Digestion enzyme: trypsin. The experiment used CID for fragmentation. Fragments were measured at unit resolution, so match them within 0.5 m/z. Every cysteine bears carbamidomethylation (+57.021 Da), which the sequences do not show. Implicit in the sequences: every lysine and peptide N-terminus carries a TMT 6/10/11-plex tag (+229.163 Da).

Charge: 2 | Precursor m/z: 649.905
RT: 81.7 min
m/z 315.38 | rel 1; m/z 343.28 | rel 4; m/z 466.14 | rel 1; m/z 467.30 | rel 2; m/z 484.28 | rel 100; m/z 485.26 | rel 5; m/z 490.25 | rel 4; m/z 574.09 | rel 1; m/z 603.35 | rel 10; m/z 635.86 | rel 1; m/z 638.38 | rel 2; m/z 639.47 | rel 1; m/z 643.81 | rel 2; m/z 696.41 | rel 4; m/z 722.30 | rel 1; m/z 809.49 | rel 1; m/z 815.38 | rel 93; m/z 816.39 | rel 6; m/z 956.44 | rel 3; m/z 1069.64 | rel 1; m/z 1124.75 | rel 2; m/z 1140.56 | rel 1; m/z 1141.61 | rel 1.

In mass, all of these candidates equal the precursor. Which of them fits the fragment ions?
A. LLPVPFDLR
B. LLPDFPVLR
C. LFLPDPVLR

C. Matches (b and y ions) = 3 for A, 5 for B and 9 for C.

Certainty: near certain
Assignments:
b1	343.28
y4-NH3	467.30
y4	484.28
y4 isotope	485.26
b2	490.25
b3	603.35
y6	696.41
b5	815.38
b5 isotope	816.39
y8	956.44
b8	1124.75